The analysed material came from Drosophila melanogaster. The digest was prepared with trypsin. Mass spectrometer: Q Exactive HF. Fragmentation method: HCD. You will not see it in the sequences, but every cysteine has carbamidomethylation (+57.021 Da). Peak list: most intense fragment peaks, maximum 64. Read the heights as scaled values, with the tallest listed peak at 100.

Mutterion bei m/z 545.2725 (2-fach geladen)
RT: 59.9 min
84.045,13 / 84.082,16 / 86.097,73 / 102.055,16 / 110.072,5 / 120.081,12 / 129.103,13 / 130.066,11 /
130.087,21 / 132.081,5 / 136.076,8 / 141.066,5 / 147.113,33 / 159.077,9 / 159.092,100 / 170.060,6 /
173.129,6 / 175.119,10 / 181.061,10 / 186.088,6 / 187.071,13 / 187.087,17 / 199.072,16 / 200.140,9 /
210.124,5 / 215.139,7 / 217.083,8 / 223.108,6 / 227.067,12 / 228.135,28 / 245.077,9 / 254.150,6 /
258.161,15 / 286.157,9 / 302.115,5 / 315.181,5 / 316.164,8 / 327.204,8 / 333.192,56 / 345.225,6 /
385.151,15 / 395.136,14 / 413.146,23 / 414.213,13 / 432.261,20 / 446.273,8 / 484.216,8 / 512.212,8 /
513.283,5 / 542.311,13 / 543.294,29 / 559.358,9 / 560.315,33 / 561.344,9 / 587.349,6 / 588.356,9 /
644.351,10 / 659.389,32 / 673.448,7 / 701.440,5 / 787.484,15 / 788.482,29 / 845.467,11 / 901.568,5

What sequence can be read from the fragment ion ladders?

The uncharged mass of the precursor at m/z 545.2725 (2+) is 1088.530 Da.

Starting from water plus a proton (19.018), the y series reads from the C-terminus:
y1 147.113: +128.095 = K
y2 333.192: +186.079 = W
y3 432.261: +99.069 = V
y4 560.315: +128.054 = Q
y5 659.389: +99.074 = V
y6 845.467: +186.078 = W
Between the last y ion and the whole peptide (MH+): 244.07 = tentatively D + E, or M(+15.99) + P, order unknown

So far the sequence reads [244.07]WVQVWK, with masses in place of the unread parts.

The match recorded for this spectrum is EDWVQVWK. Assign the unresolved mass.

244.07 Da is ED, whose residues add up to 244.070.
Peptide mass: 1088.529 Da (calculated).

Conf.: 99%
Assignments: 84.045 -> imm. E-H2O; 84.082 -> imm. K-NH3; 102.055 -> a1; 129.103 -> y1-H2O; 130.087 -> y1-NH3; 147.113 -> y1; 159.092 -> imm. W; 200.140 -> internal VQ-CO; 217.083 -> a2; 227.067 -> b2-H2O; 228.135 -> internal VQ; 245.077 -> b2; 258.161 -> internal WV-CO; 286.157 -> internal WV; 302.115 -> internal DW; 315.181 -> y2-H2O; 316.164 -> y2-NH3; 327.204 -> internal VQV; 333.192 -> y2; 413.146 -> b3-H2O; 414.213 -> internal WVQ; 432.261 -> y3; 512.212 -> b4-H2O; 513.283 -> internal WVQV; 542.311 -> y4-H2O; 543.294 -> y4-NH3; 560.315 -> y4; 659.389 -> y5; 845.467 -> y6